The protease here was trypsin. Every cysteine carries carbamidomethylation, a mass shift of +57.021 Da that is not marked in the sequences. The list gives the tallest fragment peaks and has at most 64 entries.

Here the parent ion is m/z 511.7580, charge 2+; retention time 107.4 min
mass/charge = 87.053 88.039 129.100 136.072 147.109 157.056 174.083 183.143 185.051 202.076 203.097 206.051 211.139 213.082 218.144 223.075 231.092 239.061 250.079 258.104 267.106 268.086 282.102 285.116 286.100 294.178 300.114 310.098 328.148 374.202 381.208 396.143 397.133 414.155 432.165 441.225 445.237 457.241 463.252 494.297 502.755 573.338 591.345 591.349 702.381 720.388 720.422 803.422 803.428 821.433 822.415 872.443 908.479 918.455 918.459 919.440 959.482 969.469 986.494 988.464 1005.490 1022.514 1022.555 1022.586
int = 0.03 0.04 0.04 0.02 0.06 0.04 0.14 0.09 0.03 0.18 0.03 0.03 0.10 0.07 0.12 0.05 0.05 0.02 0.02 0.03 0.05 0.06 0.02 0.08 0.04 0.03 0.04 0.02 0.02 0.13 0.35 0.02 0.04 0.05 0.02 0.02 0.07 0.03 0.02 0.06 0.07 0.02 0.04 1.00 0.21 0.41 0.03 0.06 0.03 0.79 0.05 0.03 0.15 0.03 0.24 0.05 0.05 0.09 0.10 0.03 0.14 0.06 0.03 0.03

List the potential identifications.
NSTEPIYAK
How sure: 0.99

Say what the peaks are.
591.349 [y5]; 821.433 [y7]; 720.388 [y6]; 381.208 [y3]; 702.381 [y6-H2O]; 908.479 [y8]; 218.144 [y2]; 285.116 [b3-H2O]; 502.755 [precursor-H2O(2+)]; 1022.514 [precursor]; 147.109 [y1]; 494.297 [y4]; 414.155 [b4-H2O]; 129.100 [y1-H2O]; 286.100 [b3-NH3]; 803.428 [y7-H2O]; 328.148 [internal-TEP]; 432.165 [b4]

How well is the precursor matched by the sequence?
The theoretical value, m/z 511.7613, yields a relative error of -6.4 ppm.

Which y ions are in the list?
y1, y2, y3, y4, y5, y6, y7 and y8.